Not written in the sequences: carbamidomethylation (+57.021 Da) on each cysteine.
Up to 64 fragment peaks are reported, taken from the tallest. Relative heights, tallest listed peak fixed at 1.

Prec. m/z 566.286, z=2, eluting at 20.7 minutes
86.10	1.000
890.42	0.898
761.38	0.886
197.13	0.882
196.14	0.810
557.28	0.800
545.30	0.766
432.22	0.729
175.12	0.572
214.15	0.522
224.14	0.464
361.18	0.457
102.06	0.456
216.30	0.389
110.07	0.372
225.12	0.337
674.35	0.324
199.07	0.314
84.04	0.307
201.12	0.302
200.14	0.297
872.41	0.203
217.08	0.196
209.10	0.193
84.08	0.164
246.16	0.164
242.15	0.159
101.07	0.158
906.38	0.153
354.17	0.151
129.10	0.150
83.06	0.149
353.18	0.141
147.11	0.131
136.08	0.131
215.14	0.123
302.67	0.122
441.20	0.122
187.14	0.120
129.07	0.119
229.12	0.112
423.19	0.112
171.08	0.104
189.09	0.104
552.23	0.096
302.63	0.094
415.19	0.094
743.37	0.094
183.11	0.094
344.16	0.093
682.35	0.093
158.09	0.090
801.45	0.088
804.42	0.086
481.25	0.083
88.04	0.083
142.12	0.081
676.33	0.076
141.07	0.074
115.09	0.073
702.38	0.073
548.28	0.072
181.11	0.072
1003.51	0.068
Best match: QLESELAGER (firm)
Modifications: none
Formula: C46H78N14O19
Monoisotopic mass: 1130.5568 Da
Matched intensity: 63%
Bonds covered: 8 of 9
From protein: Expressed protein (EmuJ_000990300, A0A068YFT6)
Residues: 258-267
Labelled peaks: {"imm L/I": 86.10, "y8": 890.42, "y7": 761.38, "precursor-H2O++": 557.28, "y5": 545.30, "y4": 432.22, "y1": 175.12, "a2": 214.15, "b2-H2O": 224.14, "y3": 361.18, "imm E": 102.06, "b2-NH3": 225.12, "y6": 674.35, "int ES-H2O": 199.07, "imm E-H2O": 84.04, "y8-H2O": 872.41, "int ES": 217.08, "b2": 242.15, "a1": 101.07, "b3-NH3": 354.17, "b3-H2O": 353.18, "b4-NH3": 441.20, "int AG": 129.07, "int ES-CO": 189.09, "y4-NH3": 415.19, "y7-H2O": 743.37, "y3-NH3": 344.16, "y1-NH3": 158.09, "y9": 1003.51}

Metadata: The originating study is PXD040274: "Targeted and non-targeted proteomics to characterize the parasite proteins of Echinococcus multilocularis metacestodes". Species of origin: Echinococcus multilocularis. Sample details: material: metacestode vesicle tissue; method: nanoLC C18, Q Exactive, data-dependent label-free. Digestion was done with trypsin. Tandem mass spectra were obtained by HCD.